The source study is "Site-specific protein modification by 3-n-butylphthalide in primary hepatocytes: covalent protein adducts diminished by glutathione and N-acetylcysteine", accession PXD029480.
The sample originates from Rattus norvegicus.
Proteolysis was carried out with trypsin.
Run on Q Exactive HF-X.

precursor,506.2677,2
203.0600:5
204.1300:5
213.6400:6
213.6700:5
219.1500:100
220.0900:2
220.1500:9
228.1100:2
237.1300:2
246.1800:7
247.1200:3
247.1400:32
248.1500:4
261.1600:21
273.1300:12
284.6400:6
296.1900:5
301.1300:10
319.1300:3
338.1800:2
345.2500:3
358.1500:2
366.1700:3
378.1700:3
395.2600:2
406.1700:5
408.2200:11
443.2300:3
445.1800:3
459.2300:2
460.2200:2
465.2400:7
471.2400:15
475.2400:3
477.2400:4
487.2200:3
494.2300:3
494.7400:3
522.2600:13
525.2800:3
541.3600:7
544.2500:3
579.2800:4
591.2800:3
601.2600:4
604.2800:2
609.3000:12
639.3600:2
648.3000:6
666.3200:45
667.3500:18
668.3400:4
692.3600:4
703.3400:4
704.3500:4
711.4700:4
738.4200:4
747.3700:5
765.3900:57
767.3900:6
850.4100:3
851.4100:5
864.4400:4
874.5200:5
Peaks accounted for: y2 204.1300 | y3 261.1600 | y4 408.2200 | y5 465.2400 | y6 522.2600 | y7 609.3000 | y8 666.3200 | y9 765.3900 | y10 864.4400 | b2 247.1400 | y7-H2O 591.2800 | y8-H2O 648.3000 | y9-H2O 747.3700 | a2 219.1500
Candidate: FVVGSGGFGGK
Confidence: 0.99
Modified residues: none; Theoretical neutral mass: 1010.5185 Da; Mass error: +2.3 ppm; Matched intensity: 58%; Bonds covered: 9 of 10; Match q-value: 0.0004; Protein's organism: Rattus norvegicus; Cleavage: one end was not made by the enzyme